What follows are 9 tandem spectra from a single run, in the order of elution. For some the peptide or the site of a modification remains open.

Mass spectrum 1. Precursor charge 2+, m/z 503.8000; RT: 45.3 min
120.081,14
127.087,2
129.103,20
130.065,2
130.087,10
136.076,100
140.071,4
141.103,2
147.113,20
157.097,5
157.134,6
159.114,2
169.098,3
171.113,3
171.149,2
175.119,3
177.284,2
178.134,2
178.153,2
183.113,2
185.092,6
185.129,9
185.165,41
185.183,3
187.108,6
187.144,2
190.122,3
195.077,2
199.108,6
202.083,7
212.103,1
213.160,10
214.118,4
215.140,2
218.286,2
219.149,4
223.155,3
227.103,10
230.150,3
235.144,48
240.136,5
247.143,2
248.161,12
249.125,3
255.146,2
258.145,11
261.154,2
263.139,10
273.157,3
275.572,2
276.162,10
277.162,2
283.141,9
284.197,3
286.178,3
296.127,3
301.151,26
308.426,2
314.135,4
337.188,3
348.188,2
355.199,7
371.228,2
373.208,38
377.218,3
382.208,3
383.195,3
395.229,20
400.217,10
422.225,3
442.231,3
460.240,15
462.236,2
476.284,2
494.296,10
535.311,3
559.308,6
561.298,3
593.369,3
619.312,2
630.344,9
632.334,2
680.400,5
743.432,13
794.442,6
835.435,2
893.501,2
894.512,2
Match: IVNSVVFTK (0.99)
Formula: C47H79N11O13
Error: -0.4 ppm
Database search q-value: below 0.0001
Residues the ladder does not order: I1-V2
Labelled peaks: 185.165 (a2), 301.151 (internal VNS), 147.113 (y1), 395.229 (y3), 129.103 (y1-H2O), 120.081 (imm. F), 248.161 (y2), 400.217 (internal VNSV), 130.087 (y1-NH3), 213.160 (b2), 494.296 (y4), 283.141 (internal VNS-H2O), 794.442 (y7), 680.400 (y6), 230.150 (y2-H2O), 593.369 (y5), 286.178 (internal SVV), 377.218 (y3-H2O), 476.284 (y4-H2O)

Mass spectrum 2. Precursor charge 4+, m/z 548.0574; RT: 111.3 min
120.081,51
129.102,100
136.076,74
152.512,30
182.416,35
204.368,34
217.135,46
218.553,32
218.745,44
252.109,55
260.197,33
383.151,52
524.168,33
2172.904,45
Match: NHMLVGGVKPHLYC(+57.02)LPILK (0.60)
Labelled peaks: 129.102 (y1-H2O), 136.076 (imm. Y), 252.109 (b2), 383.151 (b3), 260.197 (y2)

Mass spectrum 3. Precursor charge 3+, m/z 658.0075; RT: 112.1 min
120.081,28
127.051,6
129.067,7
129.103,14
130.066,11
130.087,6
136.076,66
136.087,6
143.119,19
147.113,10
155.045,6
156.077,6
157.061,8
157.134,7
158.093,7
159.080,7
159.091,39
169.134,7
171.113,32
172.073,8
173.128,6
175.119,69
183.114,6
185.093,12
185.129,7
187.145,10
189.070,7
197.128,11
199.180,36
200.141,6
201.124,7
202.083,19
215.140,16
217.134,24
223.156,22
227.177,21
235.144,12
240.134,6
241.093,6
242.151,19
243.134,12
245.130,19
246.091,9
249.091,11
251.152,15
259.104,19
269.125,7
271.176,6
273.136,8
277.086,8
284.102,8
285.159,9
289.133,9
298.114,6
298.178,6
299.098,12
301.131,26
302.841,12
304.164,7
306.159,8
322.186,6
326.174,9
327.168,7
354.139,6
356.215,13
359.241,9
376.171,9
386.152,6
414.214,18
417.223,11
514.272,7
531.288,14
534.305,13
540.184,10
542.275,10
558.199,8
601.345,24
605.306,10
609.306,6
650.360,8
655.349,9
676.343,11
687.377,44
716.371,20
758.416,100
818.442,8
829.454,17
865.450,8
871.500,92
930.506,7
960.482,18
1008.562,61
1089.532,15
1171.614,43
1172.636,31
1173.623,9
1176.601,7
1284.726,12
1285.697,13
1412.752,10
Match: IGNSGMGAIYHLAGVNIER (0.99)
Formula: C85H138N26O26S
Error: +0.5 ppm
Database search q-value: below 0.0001
Residues the ladder does not order: I1-G2, S4-M6, G7-A8, G14-V15, N16-I17
Labelled peaks: 758.416 (y7), 871.500 (y8), 175.119 (y1), 136.076 (imm. Y), 1008.562 (y9), 687.377 (y6), 1171.614 (y10), 171.113 (b2), 143.119 (a2), 242.151 (internal GAI), 259.104 (internal GNS), 414.214 (internal IYH), 531.288 (y4), 1284.726 (y11), 1412.752 (y13), 246.091 (internal GMG), 285.159 (b3), 304.164 (y2), 158.093 (y1-NH3), 322.186 (internal HLA), 241.093 (internal GNS-H2O)

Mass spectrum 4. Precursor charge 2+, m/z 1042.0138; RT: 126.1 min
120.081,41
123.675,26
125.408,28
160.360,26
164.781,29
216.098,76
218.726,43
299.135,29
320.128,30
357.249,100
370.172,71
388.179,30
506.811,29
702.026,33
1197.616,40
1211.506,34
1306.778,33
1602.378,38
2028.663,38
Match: NTTAMLTTFNEINM(+15.99)QPIK (0.50); NTTAM(+15.99)LTTFNEINMQPIK (0.10)
Labelled peaks for the first candidate: 357.249 (y3), 216.098 (b2), 370.172 (b4-H2O), 120.081 (imm. F), 388.179 (b4), 299.135 (b3-H2O)

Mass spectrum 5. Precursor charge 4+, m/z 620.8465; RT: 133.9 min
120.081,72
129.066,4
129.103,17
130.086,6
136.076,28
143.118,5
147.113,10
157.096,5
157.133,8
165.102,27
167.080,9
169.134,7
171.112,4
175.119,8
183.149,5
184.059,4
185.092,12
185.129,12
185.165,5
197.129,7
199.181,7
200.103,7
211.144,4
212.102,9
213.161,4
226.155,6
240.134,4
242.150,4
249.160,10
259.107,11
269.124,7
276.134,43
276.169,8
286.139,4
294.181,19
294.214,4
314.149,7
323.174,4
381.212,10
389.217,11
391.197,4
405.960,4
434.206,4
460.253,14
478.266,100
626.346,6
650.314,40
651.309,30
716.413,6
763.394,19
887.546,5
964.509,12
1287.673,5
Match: FQLAGHKPVALVGGATGLIGDPSFK (0.90)
Formula: C115H182N30O31
Error: -0.7 ppm
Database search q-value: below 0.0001
Residues the ladder does not order: F1-Q2, G5-L18, G20-D21
Labelled peaks: 478.266 (y4), 120.081 (imm. F), 276.134 (b2), 650.314 (y6), 294.181 (y2), 763.394 (y7), 129.103 (y1-H2O), 460.253 (b4), 185.092 (internal PS), 185.129 (internal LA), 259.107 (b2-NH3), 389.217 (b3), 381.212 (y3), 147.113 (y1), 167.080 (internal PS-H2O), 157.133 (internal LA-CO), 276.169 (y2-H2O), 169.134 (internal PV-CO), 197.129 (internal PV), 130.086 (y1-NH3), 226.155 (internal KP), 157.096 (internal VG), 143.118 (internal VA-CO), 185.165 (internal LV-CO), 171.112 (internal VA), 286.139 (internal IGD), 213.161 (internal LV), 129.066 (internal AG), 242.150 (internal QL)

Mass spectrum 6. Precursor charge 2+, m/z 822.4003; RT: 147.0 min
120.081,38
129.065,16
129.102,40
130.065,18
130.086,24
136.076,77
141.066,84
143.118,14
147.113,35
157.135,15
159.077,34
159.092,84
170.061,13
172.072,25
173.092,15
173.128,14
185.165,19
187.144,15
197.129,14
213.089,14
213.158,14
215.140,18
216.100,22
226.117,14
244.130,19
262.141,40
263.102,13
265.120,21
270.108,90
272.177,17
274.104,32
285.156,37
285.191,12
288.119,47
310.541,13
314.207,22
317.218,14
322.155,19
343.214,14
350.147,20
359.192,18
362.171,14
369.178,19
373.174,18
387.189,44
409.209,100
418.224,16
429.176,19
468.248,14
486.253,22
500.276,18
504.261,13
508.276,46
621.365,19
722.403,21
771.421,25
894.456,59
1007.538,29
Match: GTEYWIGDTLVFDK (0.99)
Formula: C77H110N16O24
Error: -1.1 ppm
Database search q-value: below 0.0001
Residues the ladder does not order: G1-T2, Y4-W5, G7-D8
Labelled peaks: 409.209 (y3), 270.108 (b3-H2O), 159.092 (imm. W), 141.066 (b2-H2O), 136.076 (imm. Y), 894.456 (y8), 288.119 (b3), 508.276 (y4), 387.189 (internal IGDT), 262.141 (y2), 129.102 (y1-H2O), 120.081 (imm. F), 147.113 (y1), 159.077 (b2), 274.104 (internal GDT), 1007.538 (y9), 130.086 (y1-NH3), 314.207 (internal TLV), 722.403 (y6), 350.147 (internal YW), 322.155 (internal YW-CO), 621.365 (y5), 244.130 (y2-H2O), 185.165 (internal LV-CO), 215.140 (internal TL), 187.144 (internal TL-CO), 197.129 (internal TL-H2O), 362.171 (internal VFD), 213.158 (internal LV), 263.102 (internal FD)

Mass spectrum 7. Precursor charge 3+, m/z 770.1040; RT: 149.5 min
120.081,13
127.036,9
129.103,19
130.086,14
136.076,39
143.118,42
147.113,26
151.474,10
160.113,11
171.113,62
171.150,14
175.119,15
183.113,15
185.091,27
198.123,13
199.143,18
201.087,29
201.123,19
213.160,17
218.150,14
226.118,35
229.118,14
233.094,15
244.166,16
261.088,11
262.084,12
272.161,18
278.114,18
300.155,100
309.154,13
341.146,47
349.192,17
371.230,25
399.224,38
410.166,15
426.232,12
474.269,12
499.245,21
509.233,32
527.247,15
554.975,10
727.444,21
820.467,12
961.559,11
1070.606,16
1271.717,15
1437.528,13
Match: VAEVVLTTPQTVIHSSIALMAK (0.90)
Formula: C103H178N26O31S
Error: +1.3 ppm
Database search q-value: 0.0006
Residues the ladder does not order: V1-A2, V5-V12, I13-H14, S15-L19
Labelled peaks: 300.155 (b3), 171.113 (b2), 143.118 (a2), 399.224 (b4), 147.113 (y1), 371.230 (a4), 201.123 (y2-NH3), 129.103 (y1-H2O), 272.161 (a3), 349.192 (y3), 1070.606 (y10), 218.150 (y2), 130.086 (y1-NH3), 426.232 (internal PQTV), 820.467 (y8)

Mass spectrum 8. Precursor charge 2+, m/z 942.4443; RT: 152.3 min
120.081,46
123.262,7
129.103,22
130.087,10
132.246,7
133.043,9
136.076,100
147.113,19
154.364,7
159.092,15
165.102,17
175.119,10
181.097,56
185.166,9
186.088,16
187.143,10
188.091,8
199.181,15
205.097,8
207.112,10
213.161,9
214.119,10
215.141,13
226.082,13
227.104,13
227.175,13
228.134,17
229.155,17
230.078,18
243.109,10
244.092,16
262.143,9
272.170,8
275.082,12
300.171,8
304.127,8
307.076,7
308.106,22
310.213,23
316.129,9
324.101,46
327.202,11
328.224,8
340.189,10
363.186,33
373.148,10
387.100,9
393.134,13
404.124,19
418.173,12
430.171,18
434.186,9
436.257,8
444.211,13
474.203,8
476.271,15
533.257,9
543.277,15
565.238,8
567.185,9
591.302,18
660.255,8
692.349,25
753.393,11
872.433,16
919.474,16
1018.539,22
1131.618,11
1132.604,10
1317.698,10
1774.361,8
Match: YC(+57.02)NEWIVNITDITDK (0.99)
Formula: C83H126N20O28S
Error: -1.6 ppm
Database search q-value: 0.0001
Residues the ladder does not order: Y1-C2, N3-E4, N8-I9
Labelled peaks: 136.076 (imm. Y), 324.101 (b2), 363.186 (y3), 692.349 (y6), 129.103 (y1-H2O), 1018.539 (y9), 147.113 (y1), 404.124 (internal C(+57.02)NE), 430.171 (internal NEW), 591.302 (y5), 919.474 (y8), 476.271 (y4), 159.092 (imm. W), 444.211 (internal NITD), 1131.618 (y10), 327.202 (internal IVN), 1317.698 (y11), 130.087 (y1-NH3), 262.143 (y2), 133.043 (imm. C(cam)), 567.185 (b4)

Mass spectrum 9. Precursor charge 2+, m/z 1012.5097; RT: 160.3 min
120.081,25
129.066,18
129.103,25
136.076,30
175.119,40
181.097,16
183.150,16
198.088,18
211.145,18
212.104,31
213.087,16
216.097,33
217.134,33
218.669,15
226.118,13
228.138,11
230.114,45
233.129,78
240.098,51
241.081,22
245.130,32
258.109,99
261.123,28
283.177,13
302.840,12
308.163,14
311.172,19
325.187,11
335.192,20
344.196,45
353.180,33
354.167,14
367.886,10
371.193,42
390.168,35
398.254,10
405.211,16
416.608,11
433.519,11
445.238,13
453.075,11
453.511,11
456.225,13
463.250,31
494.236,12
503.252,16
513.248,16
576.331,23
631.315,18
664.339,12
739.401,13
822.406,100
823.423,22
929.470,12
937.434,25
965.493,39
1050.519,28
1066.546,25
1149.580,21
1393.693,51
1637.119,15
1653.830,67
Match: QEIPYPFVIDGTGIGFDR (0.99)
Formula: C94H138N22O28
Error: -0.1 ppm
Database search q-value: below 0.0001
Residues the ladder does not order: Q1-E2, P4-Y5, P6-F7, G11-T12, G13-I14, G15-D17
Labelled peaks: 822.406 (y8), 258.109 (b2), 233.129 (internal PY-CO), 1653.830 (y15), 1393.693 (y13), 240.098 (b2-H2O), 230.114 (a2), 344.196 (internal PFV), 371.193 (b3), 175.119 (y1), 217.134 (internal PF-CO), 353.180 (b3-H2O), 245.130 (internal PF), 136.076 (imm. Y), 1050.519 (y10), 261.123 (internal PY), 120.081 (imm. F), 937.434 (y9), 241.081 (b2-NH3), 1149.580 (y11), 211.145 (internal IP), 631.315 (b5), 503.252 (internal EIPY), 183.150 (internal IP-CO), 354.167 (b3-NH3), 494.236 (y4), 664.339 (y6)
Another precursor seems to contribute: GASLMAALLQTPEYLQSTK/2 at m/z 1011.53, with 129.066 (b2), 216.097 (b3), 335.192 (y3), 463.250 (y4), 576.331 (y5), 739.401 (y6), 965.493 (y8), 1066.546 (y9)

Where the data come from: The study's record names Candida albicans and Proteus mirabilis HI4320. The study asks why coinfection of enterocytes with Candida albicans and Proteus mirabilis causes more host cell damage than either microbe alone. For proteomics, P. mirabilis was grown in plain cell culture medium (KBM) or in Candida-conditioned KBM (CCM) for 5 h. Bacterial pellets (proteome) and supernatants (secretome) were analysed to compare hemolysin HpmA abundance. Pellets were bead-beaten in SDS lysis buffer; supernatants were concentrated on C4 SPE. Proteins were reduced, alkylated, acetone-precipitated and digested with trypsin/LysC. Nano-LC on a 50 cm C18 column, positive ESI, Q Exactive HF data-dependent Top15 HCD, label-free. Sample details: strain: HI4320; medium: KBM cell culture medium; treatment: none (unconditioned medium); time: 5 h. Cleavage enzyme: trypsin. The spectra were recorded on Q Exactive HF.